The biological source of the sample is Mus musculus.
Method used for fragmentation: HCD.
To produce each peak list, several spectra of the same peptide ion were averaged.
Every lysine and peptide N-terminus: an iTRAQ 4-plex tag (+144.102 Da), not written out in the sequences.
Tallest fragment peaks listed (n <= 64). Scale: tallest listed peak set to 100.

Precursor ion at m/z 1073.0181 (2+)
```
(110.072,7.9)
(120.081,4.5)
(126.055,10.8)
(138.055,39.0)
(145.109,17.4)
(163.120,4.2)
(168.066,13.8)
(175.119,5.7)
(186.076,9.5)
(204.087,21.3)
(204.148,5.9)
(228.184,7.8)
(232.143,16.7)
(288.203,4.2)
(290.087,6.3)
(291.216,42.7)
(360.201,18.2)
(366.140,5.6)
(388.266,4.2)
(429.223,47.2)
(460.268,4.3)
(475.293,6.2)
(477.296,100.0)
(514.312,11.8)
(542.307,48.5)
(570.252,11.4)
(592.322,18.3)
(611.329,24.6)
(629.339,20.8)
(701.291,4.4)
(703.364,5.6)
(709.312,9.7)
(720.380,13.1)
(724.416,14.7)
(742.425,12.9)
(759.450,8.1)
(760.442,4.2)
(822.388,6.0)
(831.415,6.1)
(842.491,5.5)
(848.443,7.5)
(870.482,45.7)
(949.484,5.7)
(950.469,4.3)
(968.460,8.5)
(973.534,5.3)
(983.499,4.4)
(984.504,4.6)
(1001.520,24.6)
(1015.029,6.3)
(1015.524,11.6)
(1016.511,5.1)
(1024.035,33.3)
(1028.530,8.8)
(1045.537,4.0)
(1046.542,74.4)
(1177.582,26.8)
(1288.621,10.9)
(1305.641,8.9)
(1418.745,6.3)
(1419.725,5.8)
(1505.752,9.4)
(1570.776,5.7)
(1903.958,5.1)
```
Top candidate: SQS[+79.9663]LSLQMPTQQDWK (confidence 99%)
Formula: C84[13C]6H146N23[15N]2O31PS
Calculated mass: 2144.0217 Da
Source protein: AMP deaminase 3 (Ampd3, O08739)
Location: 83-97
Residues whose order the peaks leave open: S3-L4, S5-L6
Assignments:
* 145.109 = cleaved tag
* 204.148 = a1
* 232.143 = b1
* 291.216 = y1
* 360.201 = b2
* 429.223 = b3-H3PO4
* 460.268 = y2-NH3
* 477.296 = y2
* 542.307 = b4-H3PO4
* 570.252 = int(PTQQD)
* 592.322 = y3
* 629.339 = b5-H3PO4
* 709.312 = b5-H2O
* 720.380 = y4
* 742.425 = b6-H3PO4
* 822.388 = b6-H2O
* 831.415 = y5-NH3
* 848.443 = y5
* 870.482 = b7-H3PO4
* 949.484 = y6
* 968.460 = b7
* 1001.520 = b8-H3PO4
* 1024.035 = precursor-H3PO4^2
* 1028.530 = y7-H2O
* 1046.542 = y7
* 1177.582 = y8
* 1288.621 = y9-NH3
* 1305.641 = y9
* 1505.752 = y11
* 1570.776 = b13-H3PO4